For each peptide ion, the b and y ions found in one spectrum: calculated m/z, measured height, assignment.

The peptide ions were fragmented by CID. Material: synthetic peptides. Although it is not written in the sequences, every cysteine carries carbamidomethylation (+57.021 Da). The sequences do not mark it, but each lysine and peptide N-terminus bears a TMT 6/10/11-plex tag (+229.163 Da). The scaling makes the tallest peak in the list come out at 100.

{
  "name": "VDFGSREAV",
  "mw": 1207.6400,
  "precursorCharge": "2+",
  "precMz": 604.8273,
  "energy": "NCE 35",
  "mzs": [880.416,765.389,735.387,648.355,618.321,591.334,561.299,546.288,510.769,474.267,446.248,444.266,329.239],
  "intensities": [18,87,9,10,5,6,2,12,12,1,28,100,11],
  "label": ["y8","y7","b5","b4","y6","b3","y5","b8^2","b7^2","y4","b6^2","b2","b1"]
}

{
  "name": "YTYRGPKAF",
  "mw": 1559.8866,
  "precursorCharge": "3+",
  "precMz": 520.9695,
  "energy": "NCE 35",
  "mzs": [967.520,870.467,813.446,748.456,698.411,691.434,662.893,657.345,594.381,584.837,534.314,494.281,484.264,452.782,435.737,407.226,393.234,374.731,346.221,237.123,166.086],
  "intensities": [4,2,2,100,2,37,4,45,13,63,17,55,6,7,16,98,40,9,10,16,9],
  "label": ["b6","b5","b4","y5","b8^2","y4","b7^2","b3","y3","y8^2","y7^2","b2","b6^2","y6^2","b5^2","b4^2","b1","y5^2","y4^2","y2","y1"]
}

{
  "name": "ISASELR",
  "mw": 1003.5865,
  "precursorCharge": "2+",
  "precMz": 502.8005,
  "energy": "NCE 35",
  "mzs": [830.482,717.398,662.347,588.355,575.315,430.286,343.254,288.203,175.119],
  "intensities": [13,100,17,9,2,5,8,84,11],
  "label": ["b6","b5","y6","b4","y5","b2","b1","y2","y1"]
}